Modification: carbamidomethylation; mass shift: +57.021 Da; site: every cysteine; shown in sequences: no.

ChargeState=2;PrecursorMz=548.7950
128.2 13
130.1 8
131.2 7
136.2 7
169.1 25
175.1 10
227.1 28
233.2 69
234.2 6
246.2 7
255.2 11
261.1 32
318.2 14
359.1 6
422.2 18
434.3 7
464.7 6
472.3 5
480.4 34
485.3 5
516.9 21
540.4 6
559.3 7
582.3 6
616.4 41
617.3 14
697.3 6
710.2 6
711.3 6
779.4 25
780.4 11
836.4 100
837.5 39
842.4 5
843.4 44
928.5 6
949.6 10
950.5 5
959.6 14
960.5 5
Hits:
- M[Oxidation]LGYGSLIAR (prob. 99%)
Chemical formula: C48H81N13O14S | Calculated monoisotopic mass: 1095.5747 Da | Precursor mass error: +0.7 ppm | Bond coverage: 9 of 9 | Source protein: Vitellogenin 4 precursor (vtg4, A0A8M1NAN4) | Position in protein: 436-445 | Protein's organism: Danio rerio | Observed mass: 1095.575 Da | Cleavage: one end was not made by the enzyme | Residues whose order the peaks leave open: none
Assignments: y(1) at 175.1 | y(2) at 246.2 | y(3) at 359.1 | y(4) at 472.3 | y(5) at 559.3 | y(6) at 616.4 | y(7) at 779.4 | y(8) at 836.4 | y(9) at 949.6 | b(2) at 261.1 | b(3) at 318.2 | a(2) at 233.2 | a(7) at 710.2 | immonium Y at 136.2 | y(6) isotope at 617.3 | y(7) isotope at 780.4 | y(8) isotope at 837.5 | y(9) isotope at 950.5

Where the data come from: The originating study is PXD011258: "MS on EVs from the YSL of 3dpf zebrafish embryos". Source organism: Danio rerio. The study characterises extracellular vesicles (exosomes) in zebrafish using CD63-pHluorin as a marker. EVs from cultured zebrafish fibroblasts were profiled first. Then EVs from dissociated 3 dpf embryos expressing CD63-pHluorin in the yolk syncytial layer were enriched by GFP-trap and compared with a background pull-down from non-expressing control embryos. Recorded for this sample: material: extracellular vesicles. The proteins had been digested by trypsin. Run on LTQ Orbitrap, fragmented with HCD. Fragment tolerance: 0.5 m/z.